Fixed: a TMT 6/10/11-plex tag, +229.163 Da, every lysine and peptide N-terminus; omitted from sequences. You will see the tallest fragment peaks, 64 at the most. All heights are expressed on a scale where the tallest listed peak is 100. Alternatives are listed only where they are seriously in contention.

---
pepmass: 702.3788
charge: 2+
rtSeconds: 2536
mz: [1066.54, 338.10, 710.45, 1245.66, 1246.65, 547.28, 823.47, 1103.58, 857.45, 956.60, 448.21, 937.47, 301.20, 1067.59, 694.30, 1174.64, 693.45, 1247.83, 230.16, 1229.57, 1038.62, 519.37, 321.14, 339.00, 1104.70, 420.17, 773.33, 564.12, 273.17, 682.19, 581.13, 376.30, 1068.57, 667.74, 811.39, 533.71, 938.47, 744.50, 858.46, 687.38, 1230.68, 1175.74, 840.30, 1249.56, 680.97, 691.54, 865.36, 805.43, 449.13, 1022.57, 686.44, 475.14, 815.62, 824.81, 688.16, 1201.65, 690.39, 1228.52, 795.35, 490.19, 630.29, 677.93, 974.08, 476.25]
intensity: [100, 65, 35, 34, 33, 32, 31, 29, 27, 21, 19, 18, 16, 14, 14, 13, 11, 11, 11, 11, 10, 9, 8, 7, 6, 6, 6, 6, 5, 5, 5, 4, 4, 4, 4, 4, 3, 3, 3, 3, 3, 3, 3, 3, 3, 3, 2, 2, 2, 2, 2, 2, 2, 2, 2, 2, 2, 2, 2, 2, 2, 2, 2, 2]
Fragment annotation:
y2 +YR 338.10
y4 +NE 581.13
y5 +I 694.30
y6 +Y 857.45
y7 +V 956.60
y8 +F 1103.58
b1 +A 301.20
b2 +F 448.21
b3 +V 547.28
b4 +Y 710.45
b5 +I 823.47
b6 +N 937.47
b7 +E 1066.54
b8 +Y 1229.57
y2-NH3 321.14
y4-NH3 564.12
y6-NH3 840.30
b5-H2O 805.43
a1 273.17
a3 519.37
a7 1038.62
a8 1201.65
parent-H2O(2+) 693.45
y6 M+1 858.46
b7 M+1 1067.59
y8 M+1 1104.70
b8 M+1 1230.68
Match: AFVYINEYR (prob. 99%)
Modified residues: only the fixed ones
Molecular formula: C64[13C]4H99N14[15N]O17
Calculated mass: 1402.7448 Da
Precursor error: -1.2 ppm
Cleavages seen: 8 of 8
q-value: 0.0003
Protein match: Histone-lysine N-methyltransferase SUV39H1 (SUV39H1, O43463)
Residues whose order the peaks leave open: none

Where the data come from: Taxon: Homo sapiens. Recorded for this sample: material: nuclear lysate; extract: streptavidin enrichment of biotin-tagged chromatin proteins. The digest was prepared with trypsin. The measurements used LTQ Orbitrap as the mass spectrometer and CID for fragmentation. The fragment scans are low resolution (about ±0.5 m/z).